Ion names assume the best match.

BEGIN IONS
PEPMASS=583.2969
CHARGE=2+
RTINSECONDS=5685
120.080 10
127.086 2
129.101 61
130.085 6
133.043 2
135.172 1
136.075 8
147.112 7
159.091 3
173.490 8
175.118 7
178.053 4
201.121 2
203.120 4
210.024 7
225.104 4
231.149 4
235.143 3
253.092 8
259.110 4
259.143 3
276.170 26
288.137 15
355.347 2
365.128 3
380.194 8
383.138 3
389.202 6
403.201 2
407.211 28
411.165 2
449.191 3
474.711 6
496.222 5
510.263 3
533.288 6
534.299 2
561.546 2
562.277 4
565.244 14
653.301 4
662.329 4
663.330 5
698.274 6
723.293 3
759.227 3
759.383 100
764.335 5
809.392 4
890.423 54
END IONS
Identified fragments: immonium F at 120.08, y1 at 175.12, b2-NH3 at 259.14, b2 at 276.17, y6²⁺ at 380.19, b3-H2O at 389.20, b3 at 407.21, y4 at 533.29, y5 at 662.33, y6 at 759.38, y7 at 890.42
Interpretation: FKMPEMNIR [99%]
Modifications: none
Chemical formula: C51H84N14O13S2
Monoisotopic mass: 1164.5784 Da
Error: +0.8 ppm
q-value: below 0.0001
Source protein: AHNAK nucleoprotein (Ahnak, E9Q616)
Residues: 805-813

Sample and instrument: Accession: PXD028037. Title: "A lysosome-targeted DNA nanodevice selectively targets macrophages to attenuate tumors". organism=Mus musculus. Proteins were subjected to digestion with trypsin. Instrument = Orbitrap Fusion Lumos; fragmentation = HCD.